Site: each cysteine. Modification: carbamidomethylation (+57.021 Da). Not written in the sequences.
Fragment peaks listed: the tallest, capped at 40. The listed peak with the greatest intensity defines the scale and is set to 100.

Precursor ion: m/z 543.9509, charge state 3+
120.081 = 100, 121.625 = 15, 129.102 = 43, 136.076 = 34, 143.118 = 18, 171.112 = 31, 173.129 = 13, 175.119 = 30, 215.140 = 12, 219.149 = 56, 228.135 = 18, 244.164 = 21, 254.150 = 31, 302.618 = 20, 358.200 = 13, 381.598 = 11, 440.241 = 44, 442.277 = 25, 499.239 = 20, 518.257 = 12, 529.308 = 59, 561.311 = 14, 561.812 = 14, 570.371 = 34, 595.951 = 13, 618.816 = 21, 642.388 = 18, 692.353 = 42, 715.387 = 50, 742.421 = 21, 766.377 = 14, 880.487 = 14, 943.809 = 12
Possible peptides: {"VFFDIEHGDKPLGR": 0.99}
Formula: C75H112N20O21
Error: -0.1 ppm
Bonds covered: 8 of 13
Taxon: Aspergillus brasiliensis
Neutral mass: 1628.831 Da
Labelled peaks: 175.12 (y1), 442.28 (y4), 570.37 (y5), 742.42 (y7), 440.24 (y8++), 561.31 (y10++), 618.82 (y11++), 692.35 (y12++), 219.15 (a2), 143.12 (int LG-CO), 171.11 (int LG), 120.08 (imm(F)), 561.81 (y10++ 13C)

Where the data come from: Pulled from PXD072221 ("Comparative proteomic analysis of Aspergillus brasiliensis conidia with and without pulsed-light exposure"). The sample was taken from Aspergillus brasiliensis CBS 101740. Sample details: strain: CBS 101740; material: conidia; treatment: pulsed light; dose: 1.24 J/cm2. Digested with trypsin. Tandem mass spectra were obtained on Q Exactive HF.